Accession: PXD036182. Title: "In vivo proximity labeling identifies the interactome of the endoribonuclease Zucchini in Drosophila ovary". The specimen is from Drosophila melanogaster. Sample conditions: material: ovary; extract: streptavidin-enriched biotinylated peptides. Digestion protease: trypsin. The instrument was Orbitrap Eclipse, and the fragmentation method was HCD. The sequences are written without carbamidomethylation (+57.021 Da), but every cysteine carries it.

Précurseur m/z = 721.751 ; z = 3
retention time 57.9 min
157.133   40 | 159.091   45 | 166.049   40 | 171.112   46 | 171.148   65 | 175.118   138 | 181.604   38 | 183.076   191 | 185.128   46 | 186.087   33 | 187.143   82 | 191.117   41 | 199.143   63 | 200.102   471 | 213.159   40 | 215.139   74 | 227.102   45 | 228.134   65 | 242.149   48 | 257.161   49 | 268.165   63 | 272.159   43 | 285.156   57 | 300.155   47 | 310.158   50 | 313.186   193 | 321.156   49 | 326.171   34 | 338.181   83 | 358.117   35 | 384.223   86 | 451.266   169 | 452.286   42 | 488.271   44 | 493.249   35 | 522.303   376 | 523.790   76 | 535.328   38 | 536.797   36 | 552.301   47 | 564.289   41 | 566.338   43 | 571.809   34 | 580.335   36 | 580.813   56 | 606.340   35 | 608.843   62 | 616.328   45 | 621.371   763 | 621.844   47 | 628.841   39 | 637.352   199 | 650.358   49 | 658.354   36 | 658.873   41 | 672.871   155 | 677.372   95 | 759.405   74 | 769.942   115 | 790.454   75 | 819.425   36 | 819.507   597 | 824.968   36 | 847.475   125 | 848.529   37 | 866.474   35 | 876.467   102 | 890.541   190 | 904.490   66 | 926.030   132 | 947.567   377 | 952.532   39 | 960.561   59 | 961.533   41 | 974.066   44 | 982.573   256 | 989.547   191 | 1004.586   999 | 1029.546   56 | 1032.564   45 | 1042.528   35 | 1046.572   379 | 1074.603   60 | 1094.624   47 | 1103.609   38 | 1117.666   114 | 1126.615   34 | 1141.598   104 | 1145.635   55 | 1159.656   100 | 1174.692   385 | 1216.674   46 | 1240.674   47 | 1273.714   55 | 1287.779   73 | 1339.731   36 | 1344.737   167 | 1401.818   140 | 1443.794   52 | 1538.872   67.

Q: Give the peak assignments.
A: 175.118 -> y1 +R; 338.181 -> y2 +Y; 451.266 -> y3 +L; 522.303 -> y4 +A; 621.371 -> y5 +V; 819.507 -> y7 +VV; 890.541 -> y8 +A; 947.567 -> y9 +G; 1004.586 -> y10 +G; 1117.666 -> y11 +L; 1174.692 -> y12 +G; 1287.779 -> y13 +L; 1401.818 -> y14 +N; 1538.872 -> y15 +H; 769.942 -> y15^2; 926.030 -> y18^2 +ALQ; 982.573 -> y19^2 +L; 200.102 -> b2 +AQ; 313.186 -> b3 +L; 384.223 -> b4 +A; 876.467 -> b8; 989.547 -> b9 +L; 1046.572 -> b10 +G; 523.790 -> b10^2; 1159.656 -> b11 +L; 580.335 -> b11^2; 1216.674 -> b12 +G; 608.843 -> b12^2; 637.352 -> b13^2 +G; 1344.737 -> b14 +A; 672.871 -> b14^2; 1443.794 -> b15 +V; 321.156 -> y2-17; 974.066 -> y19-17^2; 183.076 -> b2-17; 1029.546 -> b10-17; 628.841 -> b13-17^2; 157.133 -> internal LA-28; 171.112 -> internal LG; 171.148 -> internal VV-28; 185.128 -> internal LA; 186.087 -> internal GGA; 199.143 -> internal VV; 228.134 -> internal NL; 242.149 -> internal QL; 285.156 -> internal NLG; 493.249 -> internal LQHN

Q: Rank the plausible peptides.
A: AQLALQHNLGLGGAVVVALYR
Confidence in the match: firm, 99%
Alternative assignments: none found

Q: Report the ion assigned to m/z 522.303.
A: Ion y4 is the peak at m/z 522.303: the last 4 residues (ALYR), charge 1+.

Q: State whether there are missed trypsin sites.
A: Zero missed sites.